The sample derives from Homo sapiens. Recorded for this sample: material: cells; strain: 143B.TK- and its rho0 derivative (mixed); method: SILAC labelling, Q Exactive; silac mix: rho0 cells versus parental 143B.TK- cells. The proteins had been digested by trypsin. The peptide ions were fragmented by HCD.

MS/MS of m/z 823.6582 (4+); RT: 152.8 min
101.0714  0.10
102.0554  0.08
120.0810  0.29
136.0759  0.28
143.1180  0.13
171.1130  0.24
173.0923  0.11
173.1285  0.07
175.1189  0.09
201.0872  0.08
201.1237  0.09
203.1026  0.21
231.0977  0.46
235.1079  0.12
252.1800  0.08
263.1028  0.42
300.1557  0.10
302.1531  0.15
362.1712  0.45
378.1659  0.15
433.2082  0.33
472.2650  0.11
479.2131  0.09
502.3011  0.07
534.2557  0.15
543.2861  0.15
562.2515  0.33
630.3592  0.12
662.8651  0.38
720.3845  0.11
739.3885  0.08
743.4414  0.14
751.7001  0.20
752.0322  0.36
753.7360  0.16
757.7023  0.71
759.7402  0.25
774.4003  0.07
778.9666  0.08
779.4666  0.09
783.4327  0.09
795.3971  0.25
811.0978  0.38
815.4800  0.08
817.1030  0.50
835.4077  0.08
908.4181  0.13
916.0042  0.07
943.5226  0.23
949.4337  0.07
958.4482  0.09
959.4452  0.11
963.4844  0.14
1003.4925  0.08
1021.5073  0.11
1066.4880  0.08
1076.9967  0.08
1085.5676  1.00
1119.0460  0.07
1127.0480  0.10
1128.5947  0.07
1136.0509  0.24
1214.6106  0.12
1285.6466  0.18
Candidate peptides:
1. TEFTQGMILPTM[Oxidation]NGESVDPVGQPALKTEER	fairly confident
PTMs: oxidation on M12; Chemical formula: C140H227N37O50S2; Calculated mass: 3290.5799 Da; Intensity explained: 39%; Backbone bonds with an ion: 13 of 29; Measured neutral mass: 3290.604 Da
Peaks accounted for: 101.0714 [Imm-Q]; 102.0554 [Imm-E]; 120.0810 [Imm-F]; 175.1189 [y1]; 203.1026 [a2]; 231.0977 [b2]; 302.1531 [internal-GMI]; 378.1659 [b3]; 433.2082 [y3]; 472.2650 [y8^2]; 479.2131 [b4]; 534.2557 [y4]; 662.8651 [y12^2]; 720.3845 [y13^2]; 757.7023 [y21^3]; 795.3971 [y22^3]; 908.4181 [b8]; 943.5226 [y8]; 963.4844 [y18^2]; 1003.4925 [b9-H2O]; 1021.5073 [b9]; 1127.0480 [y21-H2O^2]; 1128.5947 [y10]; 1136.0509 [y21^2]